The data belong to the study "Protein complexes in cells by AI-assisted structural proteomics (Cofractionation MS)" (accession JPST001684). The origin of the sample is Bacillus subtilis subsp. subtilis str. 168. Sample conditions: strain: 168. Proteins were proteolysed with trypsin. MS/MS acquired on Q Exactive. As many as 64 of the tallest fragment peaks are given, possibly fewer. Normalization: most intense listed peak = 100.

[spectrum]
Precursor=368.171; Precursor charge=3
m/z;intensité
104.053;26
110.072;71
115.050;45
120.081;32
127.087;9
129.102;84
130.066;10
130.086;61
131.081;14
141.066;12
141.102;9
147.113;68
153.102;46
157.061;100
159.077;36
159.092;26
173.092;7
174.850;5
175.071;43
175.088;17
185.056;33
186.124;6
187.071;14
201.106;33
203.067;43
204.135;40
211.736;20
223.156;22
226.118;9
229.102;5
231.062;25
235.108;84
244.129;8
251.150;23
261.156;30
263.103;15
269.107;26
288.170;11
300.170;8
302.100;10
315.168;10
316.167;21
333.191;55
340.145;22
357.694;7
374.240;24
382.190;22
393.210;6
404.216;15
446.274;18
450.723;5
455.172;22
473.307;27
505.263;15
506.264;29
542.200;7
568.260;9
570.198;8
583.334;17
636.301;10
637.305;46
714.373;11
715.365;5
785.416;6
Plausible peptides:
#1 SDDAMHIWK [very strong]
Intensity explained: 42%; Cleavages seen: 7 of 8; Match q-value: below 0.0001; Source protein: Aminomethyltransferase (gcvT, P54378)
Interpreted peaks:
- 147.113: y1
- 333.191: y2
- 446.274: y3
- 583.334: y4
- 714.373: y5
- 357.694: y5^2+
- 785.416: y6
- 393.210: y6^2+
- 450.723: y7^2+
- 203.067: b2
- 129.102: y1-H2O
- 130.086: y1-NH3
- 316.167: y2-NH3
- 185.056: b2-H2O
- 175.071: a2
- 302.100: int(DDA)
- 340.145: int(AMH)
- 382.190: int(MHI)
- 455.172: int(DAMH)
- 104.053: imm. M
- 110.072: imm. H
- 159.092: imm. W